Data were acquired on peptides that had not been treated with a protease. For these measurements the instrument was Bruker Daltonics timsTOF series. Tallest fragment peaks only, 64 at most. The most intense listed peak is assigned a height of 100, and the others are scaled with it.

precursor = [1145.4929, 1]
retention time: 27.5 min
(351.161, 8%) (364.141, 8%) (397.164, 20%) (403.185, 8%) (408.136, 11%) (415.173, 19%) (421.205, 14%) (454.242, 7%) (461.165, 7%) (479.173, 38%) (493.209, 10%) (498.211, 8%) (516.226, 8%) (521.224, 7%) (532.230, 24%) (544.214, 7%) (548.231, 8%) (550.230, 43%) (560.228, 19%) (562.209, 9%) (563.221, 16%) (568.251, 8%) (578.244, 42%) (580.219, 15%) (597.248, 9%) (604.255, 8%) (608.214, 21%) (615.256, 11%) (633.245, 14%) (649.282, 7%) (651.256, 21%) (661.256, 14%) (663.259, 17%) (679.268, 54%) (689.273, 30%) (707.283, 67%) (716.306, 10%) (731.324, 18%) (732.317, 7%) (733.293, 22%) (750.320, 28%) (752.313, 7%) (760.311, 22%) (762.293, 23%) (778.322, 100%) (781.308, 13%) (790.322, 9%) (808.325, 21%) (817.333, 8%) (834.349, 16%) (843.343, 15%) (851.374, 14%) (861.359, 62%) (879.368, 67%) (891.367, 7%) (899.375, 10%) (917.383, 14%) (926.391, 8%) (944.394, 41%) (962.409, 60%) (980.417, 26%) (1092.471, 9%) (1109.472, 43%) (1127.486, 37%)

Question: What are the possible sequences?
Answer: EVADYEATTF
Probability correct: 99%

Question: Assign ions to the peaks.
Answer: {"403.185": "internal-EATT", "408.136": "internal-DYE", "421.205": "y4-H2O", "479.173": "internal-ADYE", "560.228": "b5-H2O", "568.251": "y5", "578.244": "b5", "689.273": "b6-H2O", "707.283": "b6", "731.324": "y6", "732.317": "y6 isotope", "750.320": "a7", "760.311": "b7-H2O", "778.322": "b7", "851.374": "a8", "861.359": "b8-H2O", "879.368": "b8", "899.375": "y8-H2O", "917.383": "y8", "962.409": "b9-H2O", "980.417": "b9", "1127.486": "p-H2O"}

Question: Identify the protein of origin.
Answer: Translocon-associated protein subunit gamma (SSR3, Q9UNL2), residues 127 to 136.

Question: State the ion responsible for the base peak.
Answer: m/z 778.322 is identified as b7, representing the first 7 residues (EVADYEA), charge 1+.

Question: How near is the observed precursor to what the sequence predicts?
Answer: Theoretical m/z = 1145.4997, thus error = -5.9 ppm.

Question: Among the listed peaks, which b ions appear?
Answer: b5, b6, b7, b8 and b9.